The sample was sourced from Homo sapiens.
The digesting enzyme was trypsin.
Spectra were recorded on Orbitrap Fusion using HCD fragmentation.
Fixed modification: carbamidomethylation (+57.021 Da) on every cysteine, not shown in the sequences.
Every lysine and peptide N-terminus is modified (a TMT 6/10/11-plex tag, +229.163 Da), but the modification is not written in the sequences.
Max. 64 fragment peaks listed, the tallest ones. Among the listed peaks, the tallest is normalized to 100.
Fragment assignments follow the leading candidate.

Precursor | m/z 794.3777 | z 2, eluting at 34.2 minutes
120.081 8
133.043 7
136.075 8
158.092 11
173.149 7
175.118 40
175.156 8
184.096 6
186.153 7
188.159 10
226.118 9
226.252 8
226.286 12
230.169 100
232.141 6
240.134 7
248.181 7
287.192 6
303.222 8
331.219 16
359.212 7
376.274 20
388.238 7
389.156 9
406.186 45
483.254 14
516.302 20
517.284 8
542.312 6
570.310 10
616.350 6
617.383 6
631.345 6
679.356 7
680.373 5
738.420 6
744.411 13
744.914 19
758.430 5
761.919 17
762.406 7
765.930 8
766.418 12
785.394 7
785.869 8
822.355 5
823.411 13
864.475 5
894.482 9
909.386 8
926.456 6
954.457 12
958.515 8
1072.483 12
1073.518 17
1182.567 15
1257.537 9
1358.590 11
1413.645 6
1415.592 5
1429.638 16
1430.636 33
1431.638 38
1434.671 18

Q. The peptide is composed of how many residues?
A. Peptide length = 12 residues.

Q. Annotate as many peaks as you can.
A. intact tag 230.169, y3 406.186, y1 175.118, b3 516.302, b1 331.219, b9 1182.567, b6 823.411, b7 954.457, y1-17 158.092, y3-17 389.156, y11 1257.537, a1 303.222, Y immonium 136.075, precursor-17^2+ 785.869, y8 909.386, b4 679.356, b2 388.238, C(cam) immonium 133.043, b11 1413.645, a7 926.456, y7 822.355

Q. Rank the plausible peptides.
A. TGQYSGMLDCAR
Conf.: 99%
Other possibilities: nothing close

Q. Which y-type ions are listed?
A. y1, y3, y7, y8 and y11.

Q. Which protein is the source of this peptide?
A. Mitochondrial adenyl nucleotide antiporter SLC25A25 (SLC25A25, Q6KCM7), residues 313 to 324.

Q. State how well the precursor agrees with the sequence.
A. Theoretical m/z = 794.3765, thus error = +1.5 ppm.

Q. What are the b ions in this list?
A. b1, b2, b3, b4, b6, b7, b9 and b11.